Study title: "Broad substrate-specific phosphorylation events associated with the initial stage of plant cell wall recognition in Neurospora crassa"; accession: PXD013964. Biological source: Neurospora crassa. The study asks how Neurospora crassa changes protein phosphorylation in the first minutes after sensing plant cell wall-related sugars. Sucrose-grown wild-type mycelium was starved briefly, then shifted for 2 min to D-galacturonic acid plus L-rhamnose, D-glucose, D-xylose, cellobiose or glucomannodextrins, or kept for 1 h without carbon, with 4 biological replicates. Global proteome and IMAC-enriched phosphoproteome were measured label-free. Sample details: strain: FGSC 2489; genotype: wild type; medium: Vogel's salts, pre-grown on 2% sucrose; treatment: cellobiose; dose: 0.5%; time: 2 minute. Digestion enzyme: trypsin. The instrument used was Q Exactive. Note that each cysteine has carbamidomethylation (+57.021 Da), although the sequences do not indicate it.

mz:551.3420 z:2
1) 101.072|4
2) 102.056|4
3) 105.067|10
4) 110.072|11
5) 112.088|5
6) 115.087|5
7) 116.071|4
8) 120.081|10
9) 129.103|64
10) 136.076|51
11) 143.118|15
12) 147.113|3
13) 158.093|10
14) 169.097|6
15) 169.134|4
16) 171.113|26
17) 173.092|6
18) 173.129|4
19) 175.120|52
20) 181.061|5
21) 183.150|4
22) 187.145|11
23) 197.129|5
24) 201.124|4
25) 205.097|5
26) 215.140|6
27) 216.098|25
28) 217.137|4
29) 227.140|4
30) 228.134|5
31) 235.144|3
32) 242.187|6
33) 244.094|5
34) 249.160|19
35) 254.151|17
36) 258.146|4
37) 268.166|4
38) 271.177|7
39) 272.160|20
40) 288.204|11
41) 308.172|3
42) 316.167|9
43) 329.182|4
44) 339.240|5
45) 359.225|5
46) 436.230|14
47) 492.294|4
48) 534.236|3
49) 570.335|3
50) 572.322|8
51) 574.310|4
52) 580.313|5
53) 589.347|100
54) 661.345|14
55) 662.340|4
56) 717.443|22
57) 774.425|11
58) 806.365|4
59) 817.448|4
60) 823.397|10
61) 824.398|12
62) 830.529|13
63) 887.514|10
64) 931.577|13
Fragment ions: 589.347 y(5) | 175.120 y(1) | 171.113 b(2) | 717.443 y(6) | 272.160 b(3) | 254.151 b(3)-18 | 143.118 a(2) | 830.529 y(7) | 931.577 y(8) | 187.145 int(TL-28) | 120.081 Imm-F | 158.093 y(1)-17 | 316.167 int(PAF) | 572.322 y(5)-17 | 242.187 int(LK) | 169.097 int(PA) | 215.140 int(TL) | 173.092 int(AT) | 339.240 int(LKP) | 359.225 y(6)^2+ | 112.088 Imm-R-17 | 197.129 int(TL-18) | 492.294 y(4)
Match: VATLKPAFVR (almost certain)
Modified residues: none
Elemental formula: C52H88N14O12
Precursor mass error: -1.1 ppm
Share of listed intensity explained: 50%
Cleavages seen: 6 of 9
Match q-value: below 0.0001
From protein: acetyl-CoA C-acetyltransferase (NCU09732, Q7SEJ3)
Species: Neurospora crassa